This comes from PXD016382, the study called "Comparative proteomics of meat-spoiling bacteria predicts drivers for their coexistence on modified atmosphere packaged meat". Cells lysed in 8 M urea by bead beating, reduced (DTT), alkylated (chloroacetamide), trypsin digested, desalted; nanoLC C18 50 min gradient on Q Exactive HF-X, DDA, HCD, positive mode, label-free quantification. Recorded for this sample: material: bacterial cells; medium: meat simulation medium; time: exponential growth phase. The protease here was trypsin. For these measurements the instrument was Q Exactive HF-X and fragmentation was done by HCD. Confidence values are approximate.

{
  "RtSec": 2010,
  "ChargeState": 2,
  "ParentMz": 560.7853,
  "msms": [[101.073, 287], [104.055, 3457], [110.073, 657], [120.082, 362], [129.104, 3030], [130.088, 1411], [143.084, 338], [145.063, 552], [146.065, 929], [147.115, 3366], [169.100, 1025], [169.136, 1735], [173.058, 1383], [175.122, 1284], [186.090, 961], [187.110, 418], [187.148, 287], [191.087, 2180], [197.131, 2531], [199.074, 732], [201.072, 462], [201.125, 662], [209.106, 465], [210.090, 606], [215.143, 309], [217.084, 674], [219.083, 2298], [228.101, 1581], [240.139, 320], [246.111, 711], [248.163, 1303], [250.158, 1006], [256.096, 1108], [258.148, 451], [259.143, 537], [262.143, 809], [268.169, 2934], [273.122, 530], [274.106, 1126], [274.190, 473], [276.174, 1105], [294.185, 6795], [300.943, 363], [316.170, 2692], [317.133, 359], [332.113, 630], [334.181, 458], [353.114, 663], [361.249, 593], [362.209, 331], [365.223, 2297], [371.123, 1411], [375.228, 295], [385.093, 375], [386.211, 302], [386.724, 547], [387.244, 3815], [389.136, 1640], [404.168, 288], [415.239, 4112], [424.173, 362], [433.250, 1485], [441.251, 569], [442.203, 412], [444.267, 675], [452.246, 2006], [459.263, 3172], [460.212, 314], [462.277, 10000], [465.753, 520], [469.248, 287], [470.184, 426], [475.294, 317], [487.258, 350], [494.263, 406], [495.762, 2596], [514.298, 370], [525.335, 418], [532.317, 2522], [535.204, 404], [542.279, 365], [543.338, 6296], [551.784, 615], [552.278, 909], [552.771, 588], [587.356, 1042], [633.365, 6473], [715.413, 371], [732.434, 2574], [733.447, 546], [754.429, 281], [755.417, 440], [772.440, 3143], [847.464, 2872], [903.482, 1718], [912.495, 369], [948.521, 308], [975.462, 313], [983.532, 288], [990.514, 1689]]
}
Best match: DGTDVTGNLTK
How sure: 99%
Chemical formula: C45H77N13O20 | Theoretical neutral mass: 1119.5408 Da | Precursor error: +13.6 ppm | Bond coverage: 9 of 10 | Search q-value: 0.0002 | Measured neutral mass: 1119.556 Da
Ion assignments:
129.104 y1-H2O
130.088 y1-NH3
145.063 a2
147.115 y1
173.058 b2
246.111 a3
248.163 y2
256.096 b3-H2O
258.148 y5-NH3++
273.122 int TGN
274.106 b3
361.249 y3
371.123 b4-H2O
386.211 int TGNL
389.136 b4
465.753 y9-H2O++
475.294 y4
494.263 y10-H2O++
532.317 y5
551.784 p-H2O++
633.365 y6
715.413 y7-NH3
732.434 y7
847.464 y8